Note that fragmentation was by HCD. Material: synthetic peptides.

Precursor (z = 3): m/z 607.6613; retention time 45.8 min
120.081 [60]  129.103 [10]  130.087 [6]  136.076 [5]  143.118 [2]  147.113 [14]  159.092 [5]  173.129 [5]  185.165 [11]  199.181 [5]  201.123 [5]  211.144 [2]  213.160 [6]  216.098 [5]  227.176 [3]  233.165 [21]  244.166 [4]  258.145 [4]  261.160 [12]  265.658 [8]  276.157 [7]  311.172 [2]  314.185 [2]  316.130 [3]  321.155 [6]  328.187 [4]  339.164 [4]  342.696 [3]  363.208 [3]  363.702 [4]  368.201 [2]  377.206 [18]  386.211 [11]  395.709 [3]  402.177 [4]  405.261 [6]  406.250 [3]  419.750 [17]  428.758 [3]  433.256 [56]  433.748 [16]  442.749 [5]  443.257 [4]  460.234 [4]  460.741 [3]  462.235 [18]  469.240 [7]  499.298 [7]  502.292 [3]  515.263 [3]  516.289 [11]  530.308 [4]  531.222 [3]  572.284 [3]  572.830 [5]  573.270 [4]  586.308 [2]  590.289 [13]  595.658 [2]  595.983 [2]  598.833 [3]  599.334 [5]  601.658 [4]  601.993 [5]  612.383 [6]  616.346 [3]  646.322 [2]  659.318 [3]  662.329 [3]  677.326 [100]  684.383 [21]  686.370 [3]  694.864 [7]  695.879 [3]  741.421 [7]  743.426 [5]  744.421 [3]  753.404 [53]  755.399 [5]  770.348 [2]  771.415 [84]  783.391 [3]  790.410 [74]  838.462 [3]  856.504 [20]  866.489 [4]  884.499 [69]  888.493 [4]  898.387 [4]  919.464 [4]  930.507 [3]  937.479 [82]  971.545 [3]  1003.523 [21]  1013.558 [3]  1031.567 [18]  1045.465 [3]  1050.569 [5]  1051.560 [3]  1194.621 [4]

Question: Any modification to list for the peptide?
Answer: Modifications to report: none.

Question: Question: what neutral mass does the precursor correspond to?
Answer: By the relation M = (m/z − 1.00728) × 3, M is 1819.962 Da.

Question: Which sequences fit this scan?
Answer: RYIPPGSIFLSQWEK
Confidence in the match: 0.99

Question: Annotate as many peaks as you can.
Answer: [(677.326, "y5"), (771.415, "b7"), (937.479, "y7"), (790.410, "y6"), (884.499, "b8"), (120.081, "immonium F"), (433.256, "b3"), (753.404, "b7-H2O"), (233.165, "internal IF-CO"), (684.383, "b6"), (856.504, "a8"), (462.235, "y3"), (1031.567, "b9"), (377.206, "b7-H2O²⁺"), (433.748, "b8-H2O²⁺"), (147.113, "y1"), (590.289, "y4"), (261.160, "internal IF"), (386.211, "b7²⁺"), (516.289, "b9²⁺"), (129.103, "y1-H2O"), (265.658, "b4²⁺"), (694.864, "y12²⁺"), (469.240, "y7²⁺"), (276.157, "y2"), (405.261, "a3"), (130.087, "y1-NH3"), (572.830, "b10²⁺"), (159.092, "immonium W"), (1050.569, "y8"), (601.993, "parent-H2O³⁺ 13C"), (173.129, "internal SI-CO"), (442.749, "b8²⁺"), (216.098, "internal SQ"), (136.076, "immonium Y"), (201.123, "internal SI"), (258.145, "y2-H2O"), (573.270, "y4-NH3"), (460.234, "y7-H2O²⁺"), (601.658, "parent-H2O³⁺"), (866.489, "b8-H2O"), (919.464, "y7-H2O"), (530.308, "b4"), (339.164, "y5²⁺"), (1194.621, "y10"), (402.177, "internal SQW"), (572.284, "y4-H2O"), (395.709, "y6²⁺"), (316.130, "internal WE"), (342.696, "b6²⁺"), (531.222, "internal SQWE"), (616.346, "b11²⁺"), (1013.558, "b9-H2O"), (515.263, "internal LSQW"), (659.318, "y5-H2O"), (314.185, "b5²⁺"), (211.144, "internal IP")]

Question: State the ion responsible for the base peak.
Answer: The ion y5 accounts for m/z 677.326: the last 5 residues (SQWEK), charge 1+.